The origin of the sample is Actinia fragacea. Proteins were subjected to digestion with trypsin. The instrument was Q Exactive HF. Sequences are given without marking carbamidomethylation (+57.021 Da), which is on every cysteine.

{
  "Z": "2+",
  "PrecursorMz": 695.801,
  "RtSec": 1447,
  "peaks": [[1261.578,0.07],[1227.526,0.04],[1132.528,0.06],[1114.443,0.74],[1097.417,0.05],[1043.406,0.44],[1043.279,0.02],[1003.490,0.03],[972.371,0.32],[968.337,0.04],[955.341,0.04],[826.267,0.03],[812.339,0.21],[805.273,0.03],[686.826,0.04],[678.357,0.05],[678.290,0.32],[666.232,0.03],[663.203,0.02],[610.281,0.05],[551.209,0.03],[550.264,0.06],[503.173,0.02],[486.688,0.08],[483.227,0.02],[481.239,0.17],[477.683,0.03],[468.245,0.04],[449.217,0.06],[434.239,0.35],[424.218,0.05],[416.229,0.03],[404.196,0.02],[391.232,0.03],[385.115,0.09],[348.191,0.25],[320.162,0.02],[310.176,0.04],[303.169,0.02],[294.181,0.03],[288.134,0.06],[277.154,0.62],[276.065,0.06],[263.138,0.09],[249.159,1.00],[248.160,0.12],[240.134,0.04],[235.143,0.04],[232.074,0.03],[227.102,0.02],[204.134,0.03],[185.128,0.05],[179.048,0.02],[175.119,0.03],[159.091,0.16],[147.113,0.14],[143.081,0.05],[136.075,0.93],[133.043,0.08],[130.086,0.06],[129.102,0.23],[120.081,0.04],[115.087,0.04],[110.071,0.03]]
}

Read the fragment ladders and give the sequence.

The neutral mass is 1389.587 Da for the 2+ precursor at m/z 695.801.

Reading the y ions from the C-terminus, with water plus a proton (19.018) as the start:
y1 147.113: +128.095 = K
y2 310.176: +163.063 = Y
y3 424.218: +114.042 = N
y4 481.239: +57.021 = G
y5 610.281: +129.042 = E
y7 812.339: +202.058 = maybe A + M, or D + S; order not shown
y8 972.371: +160.032 = C(+57.02)
y9 1043.406: +71.035 = A
y10 1114.443: +71.037 = A
y11 1227.526: +113.083 = L/I
From: last y ion; to: whole peptide (MH+); difference: 163.07 = Y

b ladder, starting at 1.007 for a proton, read from the N-terminus:
b2 277.154: +276.147 = maybe L/I + Y; order not shown
b3 348.191: +71.037 = A

The steps fix YLAAC{202.058}EGNYK, where a mass stands for residues that they leave open. L is written for L/I.

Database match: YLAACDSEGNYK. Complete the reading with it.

DS weighs 202.059, for the gap of 202.058.
The whole peptide comes to 1389.587 Da, against 1389.587 measured.

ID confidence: high, 99%
Fragment assignments:
147.113,y1 +K
310.176,y2 +Y
424.218,y3 +N
481.239,y4 +G
610.281,y5 +E
812.339,y7 +DS
972.371,y8 +C
486.688,y8^2
1043.406,y9 +A
1114.443,y10 +A
1227.526,y11 +L
277.154,b2 +YL
348.191,b3 +A
129.102,y1-H2O
130.086,y1-NH3
955.341,y8-NH3
477.683,y8-H2O^2
1097.417,y10-NH3
249.159,a2
115.087,internal AA-CO
143.081,internal AA
185.128,internal LA
232.074,internal AC
276.065,internal CD
133.043,imm C(cam)
136.075,imm Y